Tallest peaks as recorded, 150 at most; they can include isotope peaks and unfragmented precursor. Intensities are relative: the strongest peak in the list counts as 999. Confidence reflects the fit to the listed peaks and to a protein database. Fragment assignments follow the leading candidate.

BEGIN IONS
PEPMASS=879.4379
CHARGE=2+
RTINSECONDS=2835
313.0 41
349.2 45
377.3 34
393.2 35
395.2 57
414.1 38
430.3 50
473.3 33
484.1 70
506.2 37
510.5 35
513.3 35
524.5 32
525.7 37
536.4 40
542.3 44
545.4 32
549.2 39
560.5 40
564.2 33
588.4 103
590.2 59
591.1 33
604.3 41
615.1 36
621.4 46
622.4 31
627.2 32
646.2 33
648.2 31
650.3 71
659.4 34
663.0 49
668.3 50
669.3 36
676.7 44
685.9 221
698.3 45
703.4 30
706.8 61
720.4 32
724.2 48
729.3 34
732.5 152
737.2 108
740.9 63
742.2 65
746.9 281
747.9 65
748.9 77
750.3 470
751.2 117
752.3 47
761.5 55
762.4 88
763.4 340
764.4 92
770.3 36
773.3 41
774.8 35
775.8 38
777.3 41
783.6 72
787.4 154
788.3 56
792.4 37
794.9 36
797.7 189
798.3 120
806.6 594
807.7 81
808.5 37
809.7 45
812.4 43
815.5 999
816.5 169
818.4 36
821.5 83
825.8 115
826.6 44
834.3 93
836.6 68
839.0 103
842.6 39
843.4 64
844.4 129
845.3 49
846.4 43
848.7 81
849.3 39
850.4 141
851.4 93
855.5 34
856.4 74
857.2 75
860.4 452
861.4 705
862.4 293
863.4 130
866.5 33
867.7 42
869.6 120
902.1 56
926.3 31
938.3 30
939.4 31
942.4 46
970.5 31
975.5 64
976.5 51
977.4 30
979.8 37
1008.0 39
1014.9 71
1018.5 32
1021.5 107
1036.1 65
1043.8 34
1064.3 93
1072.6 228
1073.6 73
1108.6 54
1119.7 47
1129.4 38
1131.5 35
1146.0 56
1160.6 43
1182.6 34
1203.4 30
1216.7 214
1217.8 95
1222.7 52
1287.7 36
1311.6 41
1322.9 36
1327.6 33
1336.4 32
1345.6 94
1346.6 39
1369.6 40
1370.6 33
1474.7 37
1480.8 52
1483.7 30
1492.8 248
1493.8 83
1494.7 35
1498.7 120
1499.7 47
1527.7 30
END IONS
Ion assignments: b3-H2O at 395.2, y4 at 536.4, b4 at 542.3, y5 at 650.3, b6-H2O at 668.3, y6-NH3 at 720.4, y13++ at 746.9, b13++ at 750.3, b14++ or y14-H2O++ at 806.6, y14++ at 815.5, b8-H2O at 866.5, y8 at 975.5, y8 13C at 976.5, b9 at 1021.5, y9 at 1072.6, y9 13C at 1073.6, b10 at 1108.6, y11 at 1216.7, y11 13C at 1217.8, b11 at 1222.7, y12 at 1345.6, y12 13C at 1346.6, b12 at 1369.6, b12 13C at 1370.6, y13-H2O at 1474.7, y13 at 1492.8, y13 13C at 1493.8, b13 at 1498.7, b13 13C at 1499.7
Rank 1: KHFEGSPTHSNFELK (very high)
Molecular formula: C79H116N22O24 | Calculated monoisotopic mass: 1756.8533 Da | Matched intensity: 34% | Backbone bonds with an ion: 11 of 14 | Order not fixed by the main ion series: G5-S6, T8-H9, L14-K15

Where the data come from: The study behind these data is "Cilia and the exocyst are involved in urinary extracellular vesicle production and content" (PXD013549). Sample source (organism): Canis lupus familiaris. Sample conditions: strain: MDCK; material: extracellular vesicles from conditioned medium; medium: MEM with 5% exosome-depleted FBS; extract: ultracentrifugation pellet, tryptic digest. Proteolysis: trypsin. MS used: LTQ Orbitrap Elite. MS2 resolution: low (0.5 m/z tolerance).